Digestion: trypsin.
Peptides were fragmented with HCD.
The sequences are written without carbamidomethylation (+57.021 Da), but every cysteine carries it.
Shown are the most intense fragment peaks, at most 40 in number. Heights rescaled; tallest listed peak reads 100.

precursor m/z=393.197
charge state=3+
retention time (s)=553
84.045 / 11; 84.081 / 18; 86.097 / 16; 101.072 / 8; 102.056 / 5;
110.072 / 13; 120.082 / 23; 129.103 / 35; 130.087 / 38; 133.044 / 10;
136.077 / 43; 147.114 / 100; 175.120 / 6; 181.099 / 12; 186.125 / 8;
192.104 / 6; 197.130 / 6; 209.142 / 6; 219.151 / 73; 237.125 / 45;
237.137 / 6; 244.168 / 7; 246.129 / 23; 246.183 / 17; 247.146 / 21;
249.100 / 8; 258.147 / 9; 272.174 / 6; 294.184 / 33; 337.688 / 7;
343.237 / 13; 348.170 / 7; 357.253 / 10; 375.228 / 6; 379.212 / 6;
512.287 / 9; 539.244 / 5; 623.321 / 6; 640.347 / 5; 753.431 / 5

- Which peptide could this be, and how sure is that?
  TYCLQHVEK
Confidence in the match: 0.99

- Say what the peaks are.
  84.045 (immonium E-18), 84.081 (immonium K-17), 86.097 (immonium L/I), 101.072 (immonium Q), 102.056 (immonium E), 110.072 (immonium H), 129.103 (y1-18), 130.087 (y1-17), 133.044 (immonium C(cam)), 136.077 (immonium Y), 147.114 (y1), 209.142 (int(HV-28)), 237.125 (a2), 237.137 (int(HV)), 258.147 (y2-18), 375.228 (y3), 379.212 (int(LQH)), 512.287 (y4), 539.244 (int(CLQH)), 623.321 (y5-17), 640.347 (y5), 753.431 (y6)

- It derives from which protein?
  Phosphomannomutase (SEC53, P07283), residues 197 to 205.